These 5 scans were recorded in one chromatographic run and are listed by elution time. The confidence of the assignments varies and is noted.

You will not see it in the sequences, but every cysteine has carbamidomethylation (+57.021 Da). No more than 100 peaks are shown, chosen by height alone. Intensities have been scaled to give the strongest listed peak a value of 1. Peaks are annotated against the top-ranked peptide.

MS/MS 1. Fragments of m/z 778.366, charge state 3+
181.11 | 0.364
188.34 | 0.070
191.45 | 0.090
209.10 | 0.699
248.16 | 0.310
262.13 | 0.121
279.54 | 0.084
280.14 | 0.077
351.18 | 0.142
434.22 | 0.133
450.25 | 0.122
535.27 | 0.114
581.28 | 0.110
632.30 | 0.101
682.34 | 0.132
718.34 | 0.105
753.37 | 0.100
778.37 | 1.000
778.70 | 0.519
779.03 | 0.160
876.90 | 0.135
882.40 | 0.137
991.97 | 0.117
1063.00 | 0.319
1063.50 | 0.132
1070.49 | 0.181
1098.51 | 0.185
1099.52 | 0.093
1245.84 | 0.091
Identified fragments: 248.16 = y2 +TK; 434.22 = y4 +GE; 535.27 = y5 +T; 682.34 = y6 +F; 753.37 = y7 +A; 882.40 = y8 +E; 1070.49 = y10 +TS; 876.90 = y17^2+; 991.97 = y19^2+ +VM; 1063.00 = y21^2+ +AA; 1098.51 = y22^2+ +A; 209.10 = b2 +HA; 280.14 = b3 +A; 351.18 = b4 +A; 450.25 = b5 +V; 581.28 = b6 +M; 718.34 = b7 +H; 632.30 = b13^2+; 262.13 = b3-H2O; 181.11 = a2; 778.37 = precursor^3+; 778.70 = precursor^3+ iso1; 779.03 = precursor^3+ iso2; 1063.50 = y21^2+ iso1
Best match: HAAAVMHSESGGKTSEAFTGETK - 0.99
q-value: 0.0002; Stretches of unproven order: S8-K13, T14-S15, G20-E21, T22-K23

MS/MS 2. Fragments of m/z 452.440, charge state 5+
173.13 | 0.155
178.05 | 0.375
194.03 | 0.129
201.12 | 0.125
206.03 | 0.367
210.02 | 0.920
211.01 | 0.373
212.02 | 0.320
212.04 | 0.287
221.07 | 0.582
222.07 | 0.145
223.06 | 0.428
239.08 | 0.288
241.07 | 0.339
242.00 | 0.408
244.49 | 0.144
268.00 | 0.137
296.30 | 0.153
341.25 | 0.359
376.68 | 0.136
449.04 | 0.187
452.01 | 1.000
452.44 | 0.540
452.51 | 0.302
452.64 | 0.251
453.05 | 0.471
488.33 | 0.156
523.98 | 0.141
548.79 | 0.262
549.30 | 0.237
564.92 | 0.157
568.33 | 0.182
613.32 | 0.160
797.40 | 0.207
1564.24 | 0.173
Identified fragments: 568.33 = y4; 797.40 = y6 +ND; 548.79 = y9^2+ +SIV; 613.32 = y10^2+ +E; 341.25 = b3 +KVL; 449.04 = precursor-NH3^5+; 452.44 = precursor^5+; 452.64 = precursor^5+ iso1; 549.30 = y9^2+ iso1
Best match: KVLFCSGQIESIVNDHRQK - 0.90
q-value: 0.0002; Stretches of unproven order: K1-L3, F4-I9, S11-V13, N14-D15, H16-K19

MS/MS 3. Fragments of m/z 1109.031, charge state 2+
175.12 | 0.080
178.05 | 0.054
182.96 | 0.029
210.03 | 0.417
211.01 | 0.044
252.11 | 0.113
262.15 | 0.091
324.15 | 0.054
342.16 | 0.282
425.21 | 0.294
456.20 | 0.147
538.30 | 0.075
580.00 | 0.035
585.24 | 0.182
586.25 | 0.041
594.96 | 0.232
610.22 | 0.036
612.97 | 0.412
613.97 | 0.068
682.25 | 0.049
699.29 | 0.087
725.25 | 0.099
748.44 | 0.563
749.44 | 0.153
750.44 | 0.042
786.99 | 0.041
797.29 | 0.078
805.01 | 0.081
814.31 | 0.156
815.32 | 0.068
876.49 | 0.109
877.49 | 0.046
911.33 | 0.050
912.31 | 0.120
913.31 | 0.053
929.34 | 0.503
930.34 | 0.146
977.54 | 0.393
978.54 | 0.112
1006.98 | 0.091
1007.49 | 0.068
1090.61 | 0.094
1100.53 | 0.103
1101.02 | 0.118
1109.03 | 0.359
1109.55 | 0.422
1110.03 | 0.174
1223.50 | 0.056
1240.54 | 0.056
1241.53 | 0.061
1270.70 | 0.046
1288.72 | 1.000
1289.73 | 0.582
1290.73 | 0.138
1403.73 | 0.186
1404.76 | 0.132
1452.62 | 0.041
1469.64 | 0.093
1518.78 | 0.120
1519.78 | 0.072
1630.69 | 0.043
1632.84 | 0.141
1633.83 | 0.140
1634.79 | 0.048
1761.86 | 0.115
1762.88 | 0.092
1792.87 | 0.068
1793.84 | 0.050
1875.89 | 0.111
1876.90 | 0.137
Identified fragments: 175.12 = y1 +R; 262.15 = y2 +S; 425.21 = y3 +Y; 538.30 = y4 +I; 748.44 = y6 +PL; 876.49 = y7 +Q; 977.54 = y8 +T; 1090.61 = y9 +I; 1288.72 = y11 +PT; 1518.78 = y13 +DD; 1632.84 = y14 +N; 1761.86 = y15 +E; 1875.89 = y16 +N; 1006.98 = y17^2+ +H; 342.16 = b3 +FGH; 456.20 = b4 +N; 585.24 = b5 +E; 699.29 = b6 +N; 814.31 = b7 +D; 929.34 = b8 +D; 1469.64 = b13; 1792.87 = b16 +PLI; 1270.70 = y11-H2O; 324.15 = b3-H2O; 682.25 = b6-NH3; 797.29 = b7-NH3; 911.33 = b8-H2O; 912.31 = b8-NH3; 1223.50 = b11-NH3; 1452.62 = b13-NH3; 1100.53 = precursor-NH3^2+; 1109.03 = precursor^2+; 252.11 = internal HN; 586.25 = b5 iso1; 749.44 = y6 iso1; 750.44 = y6 iso2; 815.32 = b7 iso1; 877.49 = y7 iso1; 913.31 = b8-NH3 iso1; 930.34 = b8 iso1; 978.54 = y8 iso1; 1007.49 = y17^2+ iso1; 1289.73 = y11 iso1; 1290.73 = y11 iso2; 1519.78 = y13 iso1; 1633.83 = y14 iso1; 1762.88 = y15 iso1; 1876.90 = y16 iso1
Best match: FGHNENDDPTITQPLIYSR - 0.99
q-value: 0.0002; Stretches of unproven order: F1-G2, P9-T10, P14-L15

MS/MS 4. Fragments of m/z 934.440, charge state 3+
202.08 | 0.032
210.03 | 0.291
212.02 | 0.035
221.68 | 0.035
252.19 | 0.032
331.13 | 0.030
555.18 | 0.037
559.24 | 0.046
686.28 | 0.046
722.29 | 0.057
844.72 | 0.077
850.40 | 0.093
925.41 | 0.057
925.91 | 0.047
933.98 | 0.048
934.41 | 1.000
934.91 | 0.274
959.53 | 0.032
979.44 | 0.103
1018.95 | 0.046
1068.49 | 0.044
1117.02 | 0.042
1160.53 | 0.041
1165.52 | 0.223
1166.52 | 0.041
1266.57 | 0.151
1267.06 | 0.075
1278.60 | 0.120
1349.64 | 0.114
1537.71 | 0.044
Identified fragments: 850.40 = y7; 1018.95 = y18^2+; 1068.49 = y19^2+ +V; 1117.02 = y20^2+ +P; 1160.53 = y21^2+ +S; 1266.57 = y23^2+ +PD; 844.72 = y23^3+; 331.13 = internal NES; 1267.06 = y23^2+ iso1
Best match: GVIPDSPVETTELPNESEGSDDTTRR - 0.60

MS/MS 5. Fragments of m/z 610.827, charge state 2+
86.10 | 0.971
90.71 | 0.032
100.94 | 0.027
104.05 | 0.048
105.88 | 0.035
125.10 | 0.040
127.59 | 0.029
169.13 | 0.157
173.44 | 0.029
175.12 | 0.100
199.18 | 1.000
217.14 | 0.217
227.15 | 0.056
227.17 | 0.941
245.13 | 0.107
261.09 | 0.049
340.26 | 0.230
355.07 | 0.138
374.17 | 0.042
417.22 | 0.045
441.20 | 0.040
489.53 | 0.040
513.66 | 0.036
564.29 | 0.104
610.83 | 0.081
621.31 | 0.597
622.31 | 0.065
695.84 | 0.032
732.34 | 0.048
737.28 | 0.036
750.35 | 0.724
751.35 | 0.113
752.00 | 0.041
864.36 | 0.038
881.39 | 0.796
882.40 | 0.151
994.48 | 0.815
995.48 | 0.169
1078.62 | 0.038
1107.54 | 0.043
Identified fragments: 175.12 = y1 +R; 417.22 = y3 +QN; 564.29 = y4 +F; 621.31 = y5 +G; 750.35 = y6 +E; 881.39 = y7 +M; 441.20 = y7^2+; 994.48 = y8 +L; 227.17 = b2 +LL; 340.26 = b3 +L; 732.34 = y6-H2O; 199.18 = a2; 610.83 = precursor^2+; 217.14 = internal LM-CO; 245.13 = internal LM; 261.09 = internal ME; 374.17 = internal LME; 86.10 = imm L/I; 104.05 = imm M; 622.31 = y5 iso1; 751.35 = y6 iso1; 882.40 = y7 iso1; 995.48 = y8 iso1
Best match: LLLMEGFQNR - 0.99
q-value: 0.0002; Stretches of unproven order: Q8-N9

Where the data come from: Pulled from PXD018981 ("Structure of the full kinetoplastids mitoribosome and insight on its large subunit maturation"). Organisms in this study: Leishmania tarentolae and Trypanosoma cruzi cruzi. Enzyme: trypsin. Instrument of acquisition: Q Exactive.